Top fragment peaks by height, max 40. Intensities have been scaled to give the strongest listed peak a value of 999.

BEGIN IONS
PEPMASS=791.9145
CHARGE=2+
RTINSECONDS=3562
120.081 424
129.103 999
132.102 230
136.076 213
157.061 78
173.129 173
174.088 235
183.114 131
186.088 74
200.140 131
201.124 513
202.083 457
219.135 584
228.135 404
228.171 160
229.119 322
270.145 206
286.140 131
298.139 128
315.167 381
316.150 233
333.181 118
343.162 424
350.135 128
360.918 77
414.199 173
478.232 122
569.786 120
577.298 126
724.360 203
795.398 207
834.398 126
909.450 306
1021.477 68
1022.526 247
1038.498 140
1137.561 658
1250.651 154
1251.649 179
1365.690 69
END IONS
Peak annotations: y1 +L at 132.102, y2 +S at 219.135, y3 +N at 333.181, b2 +VK at 228.171, b5 +EGY at 577.298, b6 +F at 724.360, b7 +A at 795.398, b8 +N at 909.450, b9 +I at 1022.526, b10 +D at 1137.561, b11 +I at 1250.651, y2-H2O at 201.124, y3-H2O at 315.167, y3-NH3 at 316.150, int(NS-CO) at 174.088, int(AN) at 186.088, int(NI-CO) at 200.140, int(NS) at 202.083, int(NI) at 228.135, int(ID) at 229.119, int(NID) at 343.162, int(EGY) at 350.135, int(ANID) at 414.199, int(KEGY) at 478.232, F immonium at 120.081, Y immonium at 136.076, b11 isotope at 1251.649
Best match: VKEGYFANIDINSL (0.99)
Mods: none
Monoisotopic mass: 1581.8039 Da
Matched intensity: 75%
Cleavages seen: 10 of 13
From protein: PH domain-containing protein DDB_G0275795 (DDB_G0275795, Q1ZXL0)
Location: 770-783
Cleavage: one end was not made by the enzyme
Residues whose order the peaks leave open: V1-K2, E3-Y5

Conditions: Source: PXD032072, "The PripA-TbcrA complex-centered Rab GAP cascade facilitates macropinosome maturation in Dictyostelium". The sample comes from Dictyostelium discoideum. Enzymatic digestion was performed using trypsin. MS/MS on Q Exactive, fragmentation by HCD.